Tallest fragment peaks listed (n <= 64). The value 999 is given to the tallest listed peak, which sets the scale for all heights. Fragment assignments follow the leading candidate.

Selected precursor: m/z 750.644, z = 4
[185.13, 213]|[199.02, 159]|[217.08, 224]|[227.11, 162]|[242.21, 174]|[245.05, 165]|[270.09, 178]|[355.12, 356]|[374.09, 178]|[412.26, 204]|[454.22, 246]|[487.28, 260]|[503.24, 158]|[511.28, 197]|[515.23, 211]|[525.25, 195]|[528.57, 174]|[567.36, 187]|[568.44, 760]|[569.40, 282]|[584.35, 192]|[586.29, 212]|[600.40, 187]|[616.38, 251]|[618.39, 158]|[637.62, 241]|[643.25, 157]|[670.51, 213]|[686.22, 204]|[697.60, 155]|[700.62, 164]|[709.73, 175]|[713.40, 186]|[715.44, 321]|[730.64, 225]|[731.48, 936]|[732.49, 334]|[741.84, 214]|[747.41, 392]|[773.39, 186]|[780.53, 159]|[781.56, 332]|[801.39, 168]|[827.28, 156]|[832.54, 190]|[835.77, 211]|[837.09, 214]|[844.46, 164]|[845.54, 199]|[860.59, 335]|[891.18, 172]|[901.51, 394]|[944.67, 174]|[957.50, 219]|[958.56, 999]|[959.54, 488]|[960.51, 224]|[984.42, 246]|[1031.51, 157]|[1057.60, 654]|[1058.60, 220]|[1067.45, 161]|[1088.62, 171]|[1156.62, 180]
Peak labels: 958.56 = y9 | 731.48 = y6 | 568.44 = y5 | 1057.60 = y10 | 901.51 = y8 | 747.41 = b6 | 860.59 = b7 | 732.49 = y6+i | 569.40 = y5+i | 217.08 = a2 | 1058.60 = y10+i | 185.13 = y1 | 412.26 = y3 | 511.28 = y4 | 584.35 = b5 | 832.54 = a7 | 713.40 = y6-H2O | 1156.62 = y11 | 1088.62 = b9 | 844.46 = y7 | 227.11 = b2-H2O
Sequence: LMEPIYLVEIQC[+57.0215]PEQVVGGIYGVLNR[+10.0083] (99%)
Mods: carbamidomethylation on C12 and a heavy SILAC label on R26 | Elemental formula: C129[13C]6H217N29[15N]4O39S2 | Intensity explained: 45% | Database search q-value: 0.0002 | Protein match: Elongation factor 2 (EEF2, P13639) | Observed mass: 2998.547 Da | Residues the ladder does not order: L1-I5, V8-E9, I10-Q15, L24-N25

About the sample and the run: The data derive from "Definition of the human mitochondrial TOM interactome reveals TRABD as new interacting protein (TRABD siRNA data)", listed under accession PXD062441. The sample was sourced from Homo sapiens. Recorded for this sample: strain: HEK293 Flp-In T-REx; material: whole cell lysate; medium: SILAC DMEM high glucose with 10% dialyzed FBS; time: 72 h after siRNA transfection; silac mix: TRABD siRNA versus non-targeting siRNA. Protein cleavage by trypsin. Peptides were fragmented with HCD and the spectra were recorded on Orbitrap Ascend. Expect fragment mass errors of up to 0.5 m/z.